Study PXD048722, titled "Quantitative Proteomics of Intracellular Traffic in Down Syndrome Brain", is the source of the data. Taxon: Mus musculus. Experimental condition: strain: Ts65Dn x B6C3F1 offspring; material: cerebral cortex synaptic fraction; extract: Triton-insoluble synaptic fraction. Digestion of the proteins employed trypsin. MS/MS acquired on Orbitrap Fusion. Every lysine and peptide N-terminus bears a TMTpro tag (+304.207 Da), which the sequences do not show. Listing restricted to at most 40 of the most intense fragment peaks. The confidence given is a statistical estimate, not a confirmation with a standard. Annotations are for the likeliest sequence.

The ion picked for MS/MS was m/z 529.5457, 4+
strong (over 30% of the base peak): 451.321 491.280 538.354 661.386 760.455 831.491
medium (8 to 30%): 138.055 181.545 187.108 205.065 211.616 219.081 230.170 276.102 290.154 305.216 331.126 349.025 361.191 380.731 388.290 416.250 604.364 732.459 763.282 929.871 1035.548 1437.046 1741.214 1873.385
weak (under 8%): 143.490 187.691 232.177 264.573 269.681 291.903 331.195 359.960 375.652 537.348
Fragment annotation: 451.321: y1 +K | 538.354: y2 +S | 269.681: y2^2 | 491.280: b2 +AD | 604.364: b3 +I | 661.386: b4 +G | 760.455: b5 +V | 831.491: b6 +A | 1035.548: b8 +M(+15.99)G | 732.459: a5 | 187.108: internal VS | 205.065: internal M(+15.99)G | 219.081: internal AM(+15.99) | 276.102: internal AM(+15.99)G | 331.126: internal AGSD | 305.216: tag ion
Ranking:
1) ADIGVAM(+15.99)GIAGSDVSK	0.99
PTMs: oxidation on M7
Formula: C78[13C]14H157N19[15N]4O30S
Calculated mass: 2114.1539 Da
Cleavages seen: 8 of 15
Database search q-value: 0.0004
Organism: Mus musculus
Observed mass: 2114.154 Da
Residues the ladder does not order: A1-D2, M7-G8, I9-V14